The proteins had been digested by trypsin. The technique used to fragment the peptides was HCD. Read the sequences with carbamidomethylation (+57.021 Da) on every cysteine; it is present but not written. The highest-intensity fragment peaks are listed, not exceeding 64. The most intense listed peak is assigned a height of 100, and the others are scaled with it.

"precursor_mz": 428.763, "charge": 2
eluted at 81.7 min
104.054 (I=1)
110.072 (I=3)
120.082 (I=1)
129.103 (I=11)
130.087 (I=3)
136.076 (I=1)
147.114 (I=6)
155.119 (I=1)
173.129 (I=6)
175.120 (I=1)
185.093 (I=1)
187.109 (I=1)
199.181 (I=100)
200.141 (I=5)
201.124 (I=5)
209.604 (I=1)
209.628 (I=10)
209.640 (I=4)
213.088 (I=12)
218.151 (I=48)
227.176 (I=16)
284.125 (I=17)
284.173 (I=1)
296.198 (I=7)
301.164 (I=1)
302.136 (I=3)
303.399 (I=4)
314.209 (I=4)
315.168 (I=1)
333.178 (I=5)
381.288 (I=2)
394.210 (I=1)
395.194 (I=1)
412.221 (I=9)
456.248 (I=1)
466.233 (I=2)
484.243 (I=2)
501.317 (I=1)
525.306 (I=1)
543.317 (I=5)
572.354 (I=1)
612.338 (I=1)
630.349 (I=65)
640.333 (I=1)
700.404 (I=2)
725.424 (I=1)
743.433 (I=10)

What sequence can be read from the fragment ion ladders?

Converting the precursor at m/z 428.763 (2+) to neutral mass gives 855.511 Da.

y ions, from the C-terminus, starting at water plus a proton (19.018):
y1 147.114: +128.096 = K
y2 218.151: +71.037 = A
y3 333.178: +115.027 = D
y5 543.317: +210.139 = a gap (could be L/I + P, in either order)
y6 630.349: +87.032 = S
y7 743.433: +113.084 = L/I
Final y -> MH+: 113.09 = L/I

b ions read from the N-terminal end; the starting point is a proton (1.007):
b2 227.176: +226.169 = perhaps L/I + L/I
b3 314.209: +87.033 = S

Partial sequence: LLS<gap 210.139>DAK. L = Leu or Ile.

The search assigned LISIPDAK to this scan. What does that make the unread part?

- IP: calculated 210.137, observed 210.139
The whole peptide comes to 855.507 Da, against 855.511 measured.

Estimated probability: 0.99
Fragment assignments: 199.181 a2; 630.349 y6; 218.151 y2; 284.125 internal PDA; 227.176 b2; 213.088 internal PD; 129.103 y1-H2O; 743.433 y7; 412.221 y4-H2O; 296.198 b3-H2O; 147.114 y1; 543.317 y5; 201.124 y2-NH3; 200.141 y2-H2O; 333.178 y3; 314.209 b3; 130.087 y1-NH3; 525.306 y5-H2O; 315.168 y3-H2O; 725.424 y7-H2O; 185.093 internal PD-CO; 612.338 y6-H2O